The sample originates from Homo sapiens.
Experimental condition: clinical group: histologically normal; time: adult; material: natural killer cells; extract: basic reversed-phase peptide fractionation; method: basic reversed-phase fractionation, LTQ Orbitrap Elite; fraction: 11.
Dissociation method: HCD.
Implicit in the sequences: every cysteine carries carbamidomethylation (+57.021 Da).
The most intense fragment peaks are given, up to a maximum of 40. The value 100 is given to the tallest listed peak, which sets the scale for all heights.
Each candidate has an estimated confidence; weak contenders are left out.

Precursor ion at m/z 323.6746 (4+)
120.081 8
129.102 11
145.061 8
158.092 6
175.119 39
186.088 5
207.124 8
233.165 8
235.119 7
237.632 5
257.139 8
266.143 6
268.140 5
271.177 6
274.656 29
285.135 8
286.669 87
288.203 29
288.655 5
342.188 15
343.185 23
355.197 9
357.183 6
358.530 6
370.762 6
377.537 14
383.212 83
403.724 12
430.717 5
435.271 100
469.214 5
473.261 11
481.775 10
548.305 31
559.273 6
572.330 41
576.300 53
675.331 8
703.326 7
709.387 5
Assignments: F immonium = 120.081, b1 = 145.061, y1-17 = 158.092, y1 = 175.119, int. GQ = 186.088, int. PH-28 = 207.124, int. PH = 235.119, int. HF-28 = 257.139, y2-17 = 271.177, int. HF = 285.135, y4^2 = 286.669, y2 = 288.203, int. GQR = 342.188, y5^2 = 355.197, y9^3 = 383.212, y6^2 = 403.724, y3 = 435.271, b4-17 = 469.214, y7-17^2 = 473.261, y7^2 = 481.775, y4 = 572.330, b6-17 = 703.326, y5 = 709.387
Ranked matches: {"[+43.0058]-TGQRPHHFLR": "high"}
PTMs: carbamylation on the N-terminus
Molecular formula: C56H86N22O14
Calculated mass: 1290.6694 Da
Mass error: -0.1 ppm
Intensity explained: 70%
Protein match: Tryptophan--tRNA ligase, cytoplasmic (WARS1, P23381)
Protein positions: 124-133
Taxon: Homo sapiens
Observed mass: 1290.669 Da
Order not fixed by the main ion series: G2-Q3